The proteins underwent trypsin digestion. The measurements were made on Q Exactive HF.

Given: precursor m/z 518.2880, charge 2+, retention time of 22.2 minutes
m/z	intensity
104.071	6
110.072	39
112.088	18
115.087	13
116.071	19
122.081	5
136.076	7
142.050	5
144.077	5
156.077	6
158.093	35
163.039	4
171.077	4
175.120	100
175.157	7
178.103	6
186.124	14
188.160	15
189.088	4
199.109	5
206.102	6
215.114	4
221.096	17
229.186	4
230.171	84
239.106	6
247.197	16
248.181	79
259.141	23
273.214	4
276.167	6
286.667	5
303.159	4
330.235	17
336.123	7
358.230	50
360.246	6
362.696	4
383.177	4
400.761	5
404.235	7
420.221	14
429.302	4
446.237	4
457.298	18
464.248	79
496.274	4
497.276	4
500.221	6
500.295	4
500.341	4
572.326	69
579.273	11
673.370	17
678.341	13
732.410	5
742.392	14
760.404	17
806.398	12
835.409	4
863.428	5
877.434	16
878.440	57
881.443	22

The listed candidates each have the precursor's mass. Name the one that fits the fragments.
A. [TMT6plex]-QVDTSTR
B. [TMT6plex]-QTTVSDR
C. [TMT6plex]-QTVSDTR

A fits best. Matches (b and y ions) = 10 for A, 3 for B and 5 for C.

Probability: 0.99
Ion assignments: immonium R-NH3 at 112.088 | y1-NH3 at 158.093 | internal-TS-H2O at 171.077 | y1 at 175.120 | internal-TS at 189.088 | cleaved tag at 230.171 | y2-NH3 at 259.141 | y2 at 276.167 | a1 at 330.235 | b1 at 358.230 | a2 at 429.302 | y4-H2O at 446.237 | b2 at 457.298 | y4 at 464.248 | b3 at 572.326 | y5 at 579.273 | b4 at 673.370 | y6 at 678.341 | a5 at 732.410 | b5-H2O at 742.392 | b5 at 760.404